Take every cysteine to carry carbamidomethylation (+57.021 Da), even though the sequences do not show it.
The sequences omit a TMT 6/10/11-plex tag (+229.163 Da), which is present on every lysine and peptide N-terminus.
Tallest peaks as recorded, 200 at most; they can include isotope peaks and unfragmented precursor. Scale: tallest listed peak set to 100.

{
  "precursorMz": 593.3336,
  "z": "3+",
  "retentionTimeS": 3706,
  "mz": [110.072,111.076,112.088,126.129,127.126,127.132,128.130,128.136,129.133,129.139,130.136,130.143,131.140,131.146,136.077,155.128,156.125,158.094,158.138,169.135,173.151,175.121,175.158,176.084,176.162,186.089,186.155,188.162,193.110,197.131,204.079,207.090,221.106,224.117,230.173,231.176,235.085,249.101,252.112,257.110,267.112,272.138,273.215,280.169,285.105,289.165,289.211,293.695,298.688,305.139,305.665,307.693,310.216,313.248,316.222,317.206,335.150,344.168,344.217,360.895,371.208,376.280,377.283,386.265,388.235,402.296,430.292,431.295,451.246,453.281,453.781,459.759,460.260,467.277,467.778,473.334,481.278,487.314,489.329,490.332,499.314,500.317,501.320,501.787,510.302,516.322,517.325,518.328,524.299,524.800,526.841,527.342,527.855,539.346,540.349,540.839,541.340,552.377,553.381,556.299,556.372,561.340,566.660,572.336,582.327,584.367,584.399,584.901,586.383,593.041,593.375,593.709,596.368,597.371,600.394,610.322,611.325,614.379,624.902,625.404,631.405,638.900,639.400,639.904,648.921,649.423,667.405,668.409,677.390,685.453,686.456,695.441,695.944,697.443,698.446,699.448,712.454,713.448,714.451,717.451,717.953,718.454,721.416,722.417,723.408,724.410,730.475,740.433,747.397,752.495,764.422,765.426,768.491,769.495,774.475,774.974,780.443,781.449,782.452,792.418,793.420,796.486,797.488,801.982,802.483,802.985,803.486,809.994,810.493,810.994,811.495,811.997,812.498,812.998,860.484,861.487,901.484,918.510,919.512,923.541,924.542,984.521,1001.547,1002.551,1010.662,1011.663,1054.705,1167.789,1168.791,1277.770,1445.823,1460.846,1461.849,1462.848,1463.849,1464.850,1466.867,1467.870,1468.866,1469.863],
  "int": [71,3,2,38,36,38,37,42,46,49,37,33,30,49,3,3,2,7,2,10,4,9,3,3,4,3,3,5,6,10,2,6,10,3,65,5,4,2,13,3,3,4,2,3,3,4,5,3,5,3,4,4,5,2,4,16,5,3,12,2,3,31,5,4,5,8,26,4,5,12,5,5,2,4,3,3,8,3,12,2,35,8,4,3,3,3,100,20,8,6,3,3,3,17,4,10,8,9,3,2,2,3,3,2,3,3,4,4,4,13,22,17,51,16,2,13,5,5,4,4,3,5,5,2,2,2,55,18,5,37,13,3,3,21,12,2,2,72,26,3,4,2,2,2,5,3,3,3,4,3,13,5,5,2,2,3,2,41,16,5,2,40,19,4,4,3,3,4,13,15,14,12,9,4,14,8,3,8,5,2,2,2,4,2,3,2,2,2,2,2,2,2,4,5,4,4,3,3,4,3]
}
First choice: SLSPVM[Oxidation]HNAGYK [secure, 99%]
PTMs: oxidation on M6 | Calculated monoisotopic mass: 1776.9598 Da | Share of listed intensity explained: 70% | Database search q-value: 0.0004 | Protein's organism: Desulfitobacterium hafniense | Observed mass: 1776.979 Da | Order not fixed by the main ion series: none
Interpreted peaks:
mz,ion
110.07,immonium H
111.08,immonium H+i
126.13,tag reporter
127.13,tag reporter
127.13,tag reporter
128.13,tag reporter
128.14,tag reporter
129.13,tag reporter
129.14,tag reporter
130.14,tag reporter
130.14,tag reporter
131.14,tag reporter
131.15,tag reporter
136.08,immonium Y
158.09,int. NA-CO
169.14,int. PV-CO
186.09,int. NA
197.13,int. PV
224.12,int. HN-CO
230.17,intact tag
231.18,intact tag+i
252.11,int. HN
257.11,int. M[Oxidation]H-CO
285.11,int. M[Oxidation]H
289.21,a1
298.69,y3(2+)
317.21,b1
344.17,int. PVM[Oxidation]
376.28,y1
377.28,y1+i
402.30,a2
430.29,b2
431.30,b2+i
451.25,y6-NH3(2+)
459.76,y6(2+)
460.26,y6(2+)+i
489.33,a3
490.33,a3+i
499.31,b3-H2O
500.32,b3-H2O+i
501.32,b3-H2O+2i
517.33,b3
518.33,b3+i
539.35,y2
540.35,y2+i
556.30,b8(2+)
586.38,a4
596.37,y3
597.37,y3+i
614.38,b4
667.41,y4
668.41,y4+i
685.45,a5
686.46,a5+i
695.44,b5-H2O
713.45,b5
714.45,b5+i
764.42,y5-NH3
765.43,y5-NH3+i
781.45,y5
782.45,y5+i
796.49,b6-CH4SO
797.49,b6-CH4SO+i
860.48,b6
861.49,b6+i
901.48,y6-NH3
918.51,y6
919.51,y6+i
1001.55,y7-CH4SO
1002.55,y7-CH4SO+i

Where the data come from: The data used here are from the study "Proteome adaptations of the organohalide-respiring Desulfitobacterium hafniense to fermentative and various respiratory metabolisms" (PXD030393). Derived from Desulfitobacterium hafniense DCB-2. Experimental condition: strain: DCB-2; material: cells; extract: OFF-Gel peptide fraction; fraction: 12. Proteolysis: trypsin. The instrument was Orbitrap Fusion Lumos, and the fragmentation method was HCD.